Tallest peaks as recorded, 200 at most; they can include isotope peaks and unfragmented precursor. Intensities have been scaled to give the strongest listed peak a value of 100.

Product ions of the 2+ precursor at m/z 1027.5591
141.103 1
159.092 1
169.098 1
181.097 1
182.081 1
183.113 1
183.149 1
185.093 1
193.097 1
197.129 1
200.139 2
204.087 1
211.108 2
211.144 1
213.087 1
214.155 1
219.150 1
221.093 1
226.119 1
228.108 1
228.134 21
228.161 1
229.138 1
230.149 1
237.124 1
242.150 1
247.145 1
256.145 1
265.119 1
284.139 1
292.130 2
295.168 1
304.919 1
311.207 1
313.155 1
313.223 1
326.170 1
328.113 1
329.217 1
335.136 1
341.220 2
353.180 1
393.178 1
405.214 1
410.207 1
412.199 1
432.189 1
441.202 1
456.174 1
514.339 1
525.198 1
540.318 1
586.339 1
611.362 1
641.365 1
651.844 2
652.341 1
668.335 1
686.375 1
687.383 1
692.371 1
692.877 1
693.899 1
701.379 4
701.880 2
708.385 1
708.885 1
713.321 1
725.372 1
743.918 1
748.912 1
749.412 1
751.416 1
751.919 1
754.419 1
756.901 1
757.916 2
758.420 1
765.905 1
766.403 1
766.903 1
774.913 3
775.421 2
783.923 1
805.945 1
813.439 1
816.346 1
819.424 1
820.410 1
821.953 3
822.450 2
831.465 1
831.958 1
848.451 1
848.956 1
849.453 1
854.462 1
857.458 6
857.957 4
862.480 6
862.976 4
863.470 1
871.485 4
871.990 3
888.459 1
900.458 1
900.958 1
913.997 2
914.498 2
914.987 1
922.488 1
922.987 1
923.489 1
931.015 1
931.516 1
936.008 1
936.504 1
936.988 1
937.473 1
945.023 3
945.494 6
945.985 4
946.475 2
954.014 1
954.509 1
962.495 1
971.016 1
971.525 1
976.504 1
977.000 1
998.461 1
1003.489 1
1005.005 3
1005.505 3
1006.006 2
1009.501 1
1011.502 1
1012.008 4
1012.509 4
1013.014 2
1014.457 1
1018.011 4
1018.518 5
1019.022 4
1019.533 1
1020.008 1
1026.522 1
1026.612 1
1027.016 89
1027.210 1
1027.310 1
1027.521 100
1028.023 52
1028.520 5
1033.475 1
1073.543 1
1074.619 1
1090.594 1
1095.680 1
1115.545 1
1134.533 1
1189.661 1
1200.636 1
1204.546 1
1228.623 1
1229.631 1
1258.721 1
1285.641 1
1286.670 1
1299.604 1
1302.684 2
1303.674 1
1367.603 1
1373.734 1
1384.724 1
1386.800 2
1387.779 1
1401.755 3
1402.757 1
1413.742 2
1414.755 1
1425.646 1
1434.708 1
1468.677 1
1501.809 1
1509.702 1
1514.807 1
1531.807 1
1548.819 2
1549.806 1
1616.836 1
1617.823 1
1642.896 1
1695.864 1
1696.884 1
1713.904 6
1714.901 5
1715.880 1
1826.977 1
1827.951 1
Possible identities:
  INLPDDQYRLGKTKVFF - 0.99
Precursor error: +1.9 ppm | Matched intensity: 24% | Cleavages seen: 16 of 16 | Source protein: Myosin motor domain-containing protein (HERILL_LOCUS8711, A0A7R8YU89) | Position in protein: 52-68 | Taxon: Hermetia illucens | Measured neutral mass: 2053.104 Da
Fragment matches:
m/z 183.149: internal LP-CO
m/z 185.093: internal PD-CO
m/z 200.139: a2
m/z 211.108: b2-NH3
m/z 211.144: internal LP
m/z 213.087: internal PD
m/z 219.150: internal VF-CO
m/z 228.134: b2
m/z 229.138: b2 M+1
m/z 230.149: internal KT
m/z 247.145: internal VF
m/z 292.130: internal QY
m/z 311.207: internal TKV-H2O
m/z 313.155: y2
m/z 313.223: a3
m/z 326.170: internal LPD
m/z 328.113: internal PDD
m/z 329.217: internal TKV
m/z 341.220: b3
m/z 441.202: internal LPDD
m/z 456.174: internal PDDQ
m/z 540.318: y4
m/z 641.365: y5
m/z 668.335: b6
m/z 693.899: y11(2+)
m/z 748.912: b13-H2O(2+)
m/z 749.412: b13-H2O(2+) M+1
m/z 751.416: y12(2+)
m/z 751.919: y12(2+) M+1
m/z 757.916: b13(2+)
m/z 758.420: b13(2+) M+1
m/z 813.439: b14-NH3(2+)
m/z 821.953: b14(2+)
m/z 822.450: b14(2+) M+1
m/z 848.451: y14-H2O(2+)
m/z 848.956: y14-NH3(2+)
m/z 849.453: y14-NH3(2+) M+1
m/z 857.458: y14(2+)
m/z 857.957: y14(2+) M+1
m/z 862.480: b15-H2O(2+)
m/z 862.976: b15-H2O(2+) M+1
m/z 863.470: b15-H2O(2+) M+2
m/z 871.485: b15(2+)
m/z 871.990: b15(2+) M+1
m/z 913.997: y15(2+)
m/z 914.498: y15(2+) M+1
m/z 936.008: b16-H2O(2+)
m/z 936.504: b16-NH3(2+)
m/z 945.023: b16(2+)
m/z 962.495: y16-NH3(2+)
m/z 971.016: y16(2+)
m/z 971.525: y16(2+) M+1
m/z 1095.680: y9
m/z 1115.545: b9
m/z 1200.636: a10
m/z 1228.623: b10
m/z 1229.631: b10 M+1
m/z 1258.721: y10
m/z 1285.641: b11
m/z 1386.800: y11
m/z 1413.742: b12
m/z 1414.755: b12 M+1
m/z 1501.809: y12
m/z 1514.807: b13
m/z 1616.836: y13
m/z 1642.896: b14
m/z 1695.864: y14-H2O
m/z 1696.884: y14-NH3
m/z 1713.904: y14
m/z 1714.901: y14 M+1
m/z 1826.977: y15

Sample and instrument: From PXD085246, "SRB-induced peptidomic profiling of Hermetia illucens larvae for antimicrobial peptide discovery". The sample comes from Hermetia illucens. Whole larvae collected 24 h after injection were ground in liquid nitrogen and lysed in 8 M urea with protease inhibitor, sonicated and centrifuged; peptides were collected by ultrafiltration and analysed by EASY-nLC 1200 nanoLC-MS/MS on a Q Exactive HF-X. Sample conditions: material: whole larvae; time: fifth-instar larvae, 24 h after challenge; treatment: untreated control; extract: 8 M urea lysate, ultrafiltration filtrate (peptides). These are peptides measured without any protease digest. The instrument in this experiment was Q Exactive HF-X; ions were fragmented by HCD.